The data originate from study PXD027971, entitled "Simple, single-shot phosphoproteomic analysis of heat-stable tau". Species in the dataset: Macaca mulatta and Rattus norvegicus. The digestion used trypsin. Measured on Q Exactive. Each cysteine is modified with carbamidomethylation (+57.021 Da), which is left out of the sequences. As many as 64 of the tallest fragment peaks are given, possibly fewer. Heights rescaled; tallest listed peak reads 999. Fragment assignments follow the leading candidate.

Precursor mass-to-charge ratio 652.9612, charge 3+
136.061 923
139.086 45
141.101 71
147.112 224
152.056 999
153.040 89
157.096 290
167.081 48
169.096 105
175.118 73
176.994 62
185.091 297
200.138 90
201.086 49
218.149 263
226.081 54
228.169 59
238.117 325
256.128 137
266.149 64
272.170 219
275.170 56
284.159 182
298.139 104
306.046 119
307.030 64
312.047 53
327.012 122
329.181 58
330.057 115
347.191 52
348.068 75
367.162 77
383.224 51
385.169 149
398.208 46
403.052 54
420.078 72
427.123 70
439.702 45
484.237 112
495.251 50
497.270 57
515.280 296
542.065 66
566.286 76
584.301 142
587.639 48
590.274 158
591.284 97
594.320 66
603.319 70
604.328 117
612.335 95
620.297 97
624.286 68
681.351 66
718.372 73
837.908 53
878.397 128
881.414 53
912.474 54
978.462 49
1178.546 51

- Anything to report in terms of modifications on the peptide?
  Affirmative: phosphorylation on S7 and phosphorylation on S13.

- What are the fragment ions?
  147.112: y1
218.149: y2
347.191: y3
515.280: y5
881.414: y8
1178.546: y11
185.091: b2
256.128: b3
385.169: b4
484.237: b5
612.335: b6
200.138: y2-H2O
329.181: y3-H2O
497.270: y5-H2O
584.301: y6-H3PO4
912.474: y9-H3PO4
624.286: y12-H3PO4++
837.908: y16-H3PO4++
167.081: b2-H2O
238.117: b3-H2O
367.162: b4-H2O
594.320: b6-H2O
681.351: b7-H3PO4
157.096: a2
620.297: precursor-H3PO4+++
298.139: internal-PAE

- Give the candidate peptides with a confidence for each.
  SPAEVKS[Phospho]PAEAKS[Phospho]PAEAK
Conf.: 0.99

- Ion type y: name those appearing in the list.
  y1, y2, y3, y5, y8 and y11.

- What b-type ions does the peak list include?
  b2, b3, b4, b5 and b6.

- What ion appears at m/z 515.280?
  The ion y5 gives the peak at m/z 515.280; it corresponds to the last 5 residues (PAEAK), charge 1+.